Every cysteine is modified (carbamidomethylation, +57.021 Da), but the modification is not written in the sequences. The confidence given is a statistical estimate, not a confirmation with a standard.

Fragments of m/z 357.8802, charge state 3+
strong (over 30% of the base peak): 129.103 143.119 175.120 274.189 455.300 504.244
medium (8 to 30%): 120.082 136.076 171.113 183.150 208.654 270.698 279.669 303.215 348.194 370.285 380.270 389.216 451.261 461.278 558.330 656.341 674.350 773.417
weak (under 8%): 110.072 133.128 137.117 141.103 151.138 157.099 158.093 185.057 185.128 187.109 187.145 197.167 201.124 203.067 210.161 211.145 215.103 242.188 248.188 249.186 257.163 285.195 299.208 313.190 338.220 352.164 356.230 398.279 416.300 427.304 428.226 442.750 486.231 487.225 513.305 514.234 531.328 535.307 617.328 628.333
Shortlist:
  GLKVGIDDVR, confident, 99%
Modifications: none | Precursor error: +9.7 ppm | Intensity explained: 70% | Backbone bonds with an ion: 8 of 9 | From protein: Cap-specific mRNA (nucleoside-2'-O-)-methyltransferase 1 (CMTR1, Q8N1G2) | Protein positions: 448-457 | Species: Homo sapiens | Measured neutral mass: 1070.619 Da
Interpreted peaks: {"175.120": "y1", "274.189": "y2", "389.216": "y3", "504.244": "y4", "617.328": "y5", "674.350": "y6", "773.417": "y7", "451.261": "y8^2+", "171.113": "b2", "299.208": "b3", "398.279": "b4", "455.300": "b5", "158.093": "y1-NH3", "257.163": "y2-NH3", "486.231": "y4-H2O", "656.341": "y6-H2O", "442.750": "y8-NH3^2+", "141.103": "b3-H2O^2+", "380.270": "b4-H2O", "143.119": "a2", "370.285": "a4", "427.304": "a5", "129.103": "internal VG-CO", "157.099": "internal VG", "187.109": "internal DV-CO", "215.103": "internal DV", "242.188": "internal LK", "285.195": "internal KVG"}

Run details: The sample derives from Homo sapiens. The sample: extract: whole proteome; method: triplex SILAC (light/medium/heavy), basic reversed-phase fractionation, Q Exactive; silac mix: light DMSO, medium lenalidomide 1 uM, heavy lenalidomide 10 uM; fraction: 21. Peptides were generated by digestion with trypsin. Fragmentation method: HCD.